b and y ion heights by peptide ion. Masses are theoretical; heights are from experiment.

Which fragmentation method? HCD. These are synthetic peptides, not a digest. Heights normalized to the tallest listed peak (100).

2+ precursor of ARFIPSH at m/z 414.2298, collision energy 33
156.077 100 y1
228.146 11 b2
243.109 16 y2
340.162 20 y3
375.214 20 b3
378.711 3 y6 2+
453.246 2 y4
488.298 54 b4
585.351 4 b5
672.383 35 b6

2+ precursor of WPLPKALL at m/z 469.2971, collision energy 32
132.102 9 y1
245.186 5 y2
271.189 2 y5 2+
284.139 6 b2
376.257 9 y7 2+
397.223 9 b3
444.318 5 y4
541.371 100 y5
622.371 1 b5
654.455 15 y6
693.408 2 b6
751.508 36 y7
806.492 2 b7

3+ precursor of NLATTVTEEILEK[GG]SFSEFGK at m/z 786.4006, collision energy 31
147.113 6 y1
204.134 20 y2
228.134 100 b2
299.171 45 b3
351.203 26 y3
400.219 8 b4
480.245 13 y4
522.261 7 y8 2+
567.277 26 y5
586.783 3 y9 2+
643.325 12 y10 2+
699.867 3 y11 2+
714.346 24 y6
764.388 5 y12 2+
801.378 51 y7
828.909 6 y13 2+
879.433 23 y14 2+
928.967 16 y15 2+
959.468 2 b9
979.491 14 y16 2+
1030.015 35 y17 2+
1043.516 31 y8
1065.534 55 y18 2+
1172.558 38 y9
1285.642 40 y10
1398.726 13 y11
1527.769 8 y12
1656.812 5 y13
1757.859 5 y14

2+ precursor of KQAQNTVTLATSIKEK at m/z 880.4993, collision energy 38
147.113 18 y1
257.161 32 b2
276.155 61 y2
328.198 25 b3
404.250 100 y3
436.235 14 b8 2+
517.334 21 y4
604.366 39 y5
705.414 36 y6
770.416 29 b7
776.451 39 y7
871.463 32 b8
889.535 25 y8
984.547 21 b9
990.583 32 y9
1055.584 14 b10
1190.699 21 y11
1304.742 18 y12

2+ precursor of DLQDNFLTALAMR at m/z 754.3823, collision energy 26
175.119 12 y1
229.118 24 b2
306.159 20 y2
357.177 17 b3
377.197 55 y3
472.204 11 b4
490.281 30 y4
561.318 43 y5
586.247 11 b5
640.327 49 y11 2+
662.365 96 y6
696.869 3 y12 2+
733.315 27 b6
775.449 100 y7
846.399 6 b7
922.518 49 y8
947.447 2 b8
1018.484 5 b9
1036.561 39 y9
1131.568 6 b10
1151.588 97 y10
1202.605 4 b11
1279.646 18 y11

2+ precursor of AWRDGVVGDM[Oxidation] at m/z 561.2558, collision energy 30
166.053 100 y1
258.124 4 b2
281.080 37 y2
338.102 52 y3
414.225 8 b3
437.170 31 y4
478.733 6 b9 2+
529.252 19 b4
586.273 5 b5
685.342 56 b6
784.410 87 b7
841.432 25 b8
864.388 11 y8
956.458 46 b9

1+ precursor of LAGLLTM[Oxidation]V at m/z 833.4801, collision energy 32
185.128 10 b2
242.150 85 b3
265.122 64 y2
355.234 92 b4
366.169 100 y3
468.318 18 b5
479.253 23 y4
569.366 14 b6
592.337 3 y5
649.359 5 y6
716.401 7 b7
720.396 2 y7

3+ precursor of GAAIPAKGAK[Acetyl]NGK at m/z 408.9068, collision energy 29
129.066 19 b2
147.113 12 y1
200.103 21 b3
204.134 4 y2
313.187 6 b4
318.177 3 y3
372.722 16 y7 2+
408.240 12 y8 2+
456.767 100 y9 2+
481.277 1 b6
488.283 3 y4
513.309 7 y10 2+
548.827 4 y11 2+
559.320 3 y5
609.372 1 b7
616.341 27 y6
744.436 17 y7
815.473 12 y8
912.526 10 y9

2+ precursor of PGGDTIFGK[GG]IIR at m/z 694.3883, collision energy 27
155.081 9 b2
175.119 28 y1
212.103 8 b3
288.203 65 y2
327.130 44 b4
401.287 7 y3
428.178 12 b5
541.262 20 b6
617.351 6 y10 2+
643.425 7 y4
645.862 9 y11 2+
688.330 11 b7
700.446 61 y5
847.515 100 y6
960.599 30 y7
987.489 8 b9
1061.647 27 y8
1176.674 5 y9
1213.658 12 b11
1233.695 10 y10
1290.716 18 y11

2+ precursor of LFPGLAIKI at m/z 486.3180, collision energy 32
132.102 7 y1
260.197 19 y2
261.160 18 b2
356.242 100 y7 2+
373.281 7 y3
429.776 3 y8 2+
444.318 9 y4
557.402 6 y5
614.424 19 y6
711.476 95 y7
858.545 3 y8

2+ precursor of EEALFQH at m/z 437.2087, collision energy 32
156.077 100 y1
259.092 10 b2
272.648 4 y4 2+
284.135 14 y2
330.130 3 b3
431.204 47 y3
544.288 14 y4
615.325 16 y5

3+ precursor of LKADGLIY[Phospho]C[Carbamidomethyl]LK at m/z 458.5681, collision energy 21
147.113 4 y1
242.186 3 b2
260.197 3 y2
299.682 5 b6 2+
332.132 7 y4 2+
356.224 3 b7 2+
388.674 60 y5 2+
420.228 9 y3
428.250 2 b4
445.216 4 y6 2+
473.727 1 y7 2+
477.738 1 b8 2+
485.272 13 b5
557.754 2 b9 2+
566.759 2 y9 2+
598.356 81 b6
630.807 14 y10 2+
663.257 100 y4
711.440 5 b7
776.341 35 y5

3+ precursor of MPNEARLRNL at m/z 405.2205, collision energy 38
132.102 9 y1
246.145 3 y2
371.738 45 y6 2+
402.246 17 y3
436.259 14 y7 2+
484.758 19 b8 2+
493.281 72 y8 2+
515.330 22 y4
541.807 100 y9 2+
871.511 2 y7
968.509 47 b8
985.554 3 y8